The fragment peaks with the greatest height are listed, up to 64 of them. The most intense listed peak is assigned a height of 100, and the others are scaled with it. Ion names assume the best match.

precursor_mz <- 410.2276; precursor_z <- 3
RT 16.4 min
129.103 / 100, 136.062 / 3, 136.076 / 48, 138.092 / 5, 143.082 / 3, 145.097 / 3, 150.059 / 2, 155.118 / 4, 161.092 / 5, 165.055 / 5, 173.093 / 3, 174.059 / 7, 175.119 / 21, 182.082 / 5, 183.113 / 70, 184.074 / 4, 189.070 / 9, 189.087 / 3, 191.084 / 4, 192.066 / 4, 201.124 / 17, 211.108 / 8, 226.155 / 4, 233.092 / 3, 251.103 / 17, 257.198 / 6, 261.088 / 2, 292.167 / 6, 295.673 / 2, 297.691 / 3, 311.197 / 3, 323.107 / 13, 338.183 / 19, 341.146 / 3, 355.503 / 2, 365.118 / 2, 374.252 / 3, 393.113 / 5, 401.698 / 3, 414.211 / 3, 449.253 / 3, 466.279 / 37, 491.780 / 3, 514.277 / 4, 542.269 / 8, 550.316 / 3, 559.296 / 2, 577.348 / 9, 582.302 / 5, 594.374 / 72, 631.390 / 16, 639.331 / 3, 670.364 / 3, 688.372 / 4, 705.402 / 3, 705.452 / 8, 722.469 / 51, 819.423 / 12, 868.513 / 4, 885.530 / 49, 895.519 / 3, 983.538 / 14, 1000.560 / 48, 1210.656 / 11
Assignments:
- y1, 175.12
- y2, 338.18
- y3, 466.28
- y4, 594.37
- y4²⁺, 297.69
- y5, 722.47
- y6, 885.53
- y7, 1000.56
- y8²⁺, 550.32
- y3-NH3, 449.25
- y4-NH3, 577.35
- y6-NH3, 868.51
- y7-NH3, 983.54
- y7-H2O²⁺, 491.78
- b2-H2O, 211.11
- a2, 201.12
- int. KK, 257.20
- int. YK, 292.17
- Imm-Y, 136.08
Suggested sequence: EVDYKKKYR
ID confidence: very strong
Chemical formula: C56H89N15O16; Calculated monoisotopic mass: 1227.6612 Da; Error: -0.2 ppm; Explained intensity: 52%; Cleavages seen: 8 of 8; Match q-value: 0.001; From protein: INO80 complex subunit E (INO80E, Q8NBZ0); Stretches of unproven order: none

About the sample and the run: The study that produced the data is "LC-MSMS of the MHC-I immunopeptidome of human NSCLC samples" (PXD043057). Material from Homo sapiens was analysed. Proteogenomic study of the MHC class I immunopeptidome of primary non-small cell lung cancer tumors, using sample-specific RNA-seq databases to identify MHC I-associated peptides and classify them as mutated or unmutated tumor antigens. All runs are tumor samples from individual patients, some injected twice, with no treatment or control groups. Conditions of this sample: material: lung tumor tissue; clinical group: non-small cell lung carcinoma; extract: MHC class I immunoprecipitation (W6/32), eluted peptides. Data were acquired on peptides that had not been treated with a protease. Measured on orbitrap.